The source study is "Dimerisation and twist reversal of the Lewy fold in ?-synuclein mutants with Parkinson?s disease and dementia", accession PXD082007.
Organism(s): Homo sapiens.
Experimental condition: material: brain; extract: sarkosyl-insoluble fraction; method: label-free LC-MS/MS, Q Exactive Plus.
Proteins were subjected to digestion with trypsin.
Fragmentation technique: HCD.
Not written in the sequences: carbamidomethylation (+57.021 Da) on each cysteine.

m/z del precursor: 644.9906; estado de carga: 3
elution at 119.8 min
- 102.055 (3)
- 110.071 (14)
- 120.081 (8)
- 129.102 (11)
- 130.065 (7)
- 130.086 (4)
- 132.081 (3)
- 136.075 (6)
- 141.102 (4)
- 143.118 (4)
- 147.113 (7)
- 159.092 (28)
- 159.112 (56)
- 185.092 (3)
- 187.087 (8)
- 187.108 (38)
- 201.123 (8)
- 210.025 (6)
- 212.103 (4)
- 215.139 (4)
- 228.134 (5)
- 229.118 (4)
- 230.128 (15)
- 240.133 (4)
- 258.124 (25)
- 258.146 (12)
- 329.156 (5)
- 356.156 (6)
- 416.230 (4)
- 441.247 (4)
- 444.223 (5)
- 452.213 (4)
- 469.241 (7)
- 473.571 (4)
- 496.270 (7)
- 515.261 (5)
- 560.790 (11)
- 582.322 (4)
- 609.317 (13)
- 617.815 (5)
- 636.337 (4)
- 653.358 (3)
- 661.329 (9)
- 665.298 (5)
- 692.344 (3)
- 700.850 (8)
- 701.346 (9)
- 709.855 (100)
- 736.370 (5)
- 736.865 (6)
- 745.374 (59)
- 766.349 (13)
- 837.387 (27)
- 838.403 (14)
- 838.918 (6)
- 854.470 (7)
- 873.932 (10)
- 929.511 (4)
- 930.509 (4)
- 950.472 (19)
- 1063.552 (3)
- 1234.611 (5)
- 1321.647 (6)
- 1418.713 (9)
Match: SVAWAPSGNLLATCSRDK, confident
Modifications: only the fixed ones; Cleavages seen: 12 of 17; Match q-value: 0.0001; Neutral mass: 1931.950 Da
Peak identities: 147.113 [y1]; 665.298 [y5]; 766.349 [y6]; 837.387 [y7]; 950.472 [y8]; 1063.552 [y9]; 1234.611 [y11]; 617.815 [y11(2+)]; 1321.647 [y12]; 661.329 [y12(2+)]; 1418.713 [y13]; 709.855 [y13(2+)]; 745.374 [y14(2+)]; 838.403 [y15(2+)]; 873.932 [y16(2+)]; 187.108 [b2]; 258.146 [b3]; 444.223 [b4]; 515.261 [b5]; 129.102 [y1-H2O]; 130.086 [y1-NH3]; 700.850 [y13-H2O(2+)]; 701.346 [y13-NH3(2+)]; 736.370 [y14-H2O(2+)]; 736.865 [y14-NH3(2+)]; 240.133 [b3-H2O]; 159.112 [a2]; 416.230 [a4]; 185.092 [internal PS]; 228.134 [internal NL]; 230.128 [internal AW-CO]; 258.124 [internal AW]; 356.156 [internal PSGN]; 469.241 [internal PSGNL]; 582.322 [internal PSGNLL]; 159.092 [W immonium]